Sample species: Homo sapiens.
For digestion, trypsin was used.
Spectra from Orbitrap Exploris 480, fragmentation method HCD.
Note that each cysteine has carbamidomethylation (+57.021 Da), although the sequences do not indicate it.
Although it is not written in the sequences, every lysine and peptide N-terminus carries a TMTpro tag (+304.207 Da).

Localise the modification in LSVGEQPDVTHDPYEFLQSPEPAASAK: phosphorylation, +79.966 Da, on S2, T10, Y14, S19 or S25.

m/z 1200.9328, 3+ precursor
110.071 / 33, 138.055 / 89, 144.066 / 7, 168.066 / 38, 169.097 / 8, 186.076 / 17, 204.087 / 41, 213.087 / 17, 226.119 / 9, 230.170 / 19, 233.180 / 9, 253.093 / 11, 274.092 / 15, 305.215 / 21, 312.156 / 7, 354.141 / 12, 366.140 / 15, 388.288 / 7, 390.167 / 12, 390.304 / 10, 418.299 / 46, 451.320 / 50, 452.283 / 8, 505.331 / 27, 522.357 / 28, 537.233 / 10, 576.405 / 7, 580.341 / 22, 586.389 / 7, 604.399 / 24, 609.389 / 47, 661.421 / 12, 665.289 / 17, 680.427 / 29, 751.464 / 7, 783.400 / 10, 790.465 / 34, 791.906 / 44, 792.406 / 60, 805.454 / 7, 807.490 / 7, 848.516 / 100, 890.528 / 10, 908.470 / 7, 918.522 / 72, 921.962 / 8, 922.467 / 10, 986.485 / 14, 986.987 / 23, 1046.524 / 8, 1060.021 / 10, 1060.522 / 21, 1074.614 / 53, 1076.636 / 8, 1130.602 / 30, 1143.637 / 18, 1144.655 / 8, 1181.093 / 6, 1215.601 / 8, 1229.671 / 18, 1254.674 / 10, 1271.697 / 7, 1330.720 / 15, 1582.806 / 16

Putting the modification on S19 matches b14 2+ at 921.962, b15 2+ at 986.485 and b16 2+ at 1060.021; putting it on Y14 does not. The signal assigned to y3 at 609.389, y6 at 848.516 and y8 at 1074.614 is compatible with S19 and not with S25. S19 accounts for b12 2+ at 791.906, b10 at 1330.720 and b12 at 1582.806, which T10 cannot do. Position of the modification: S19. Written out: LSVGEQPDVTHDPYEFLQS[Phospho]PEPAASAK.

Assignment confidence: 99%
Peak labels: 110.071: immonium H, 169.097: internal PA, 213.087: internal PD, 226.119: internal QP, 253.093: internal HD, 305.215: cleaved tag, 312.156: internal PDV, 354.141: internal THD, 390.167: internal PYE, 390.304: a1, 418.299: b1, 451.320: y1, 505.331: b2, 522.357: y2, 537.233: internal PYEF, 576.405: a3, 586.389: b3-H2O, 604.399: b3, 609.389: y3, 661.421: b4, 665.289: internal PDVTHD, 680.427: y4, 751.464: y5, 783.400: b12-NH3 2+, 790.465: b5, 791.906: b12 2+, 792.406: b12 2+ isotope, 848.516: y6, 890.528: a6, 918.522: b6, 921.962: b14 2+, 922.467: b14 2+ isotope, 986.485: b15 2+, 986.987: b15 2+ isotope, 1060.021: b16 2+, 1060.522: b16 2+ isotope, 1074.614: y8, 1130.602: b8, 1143.637: y9-H3PO4, 1229.671: b9, 1271.697: y10-H3PO4, 1330.720: b10, 1582.806: b12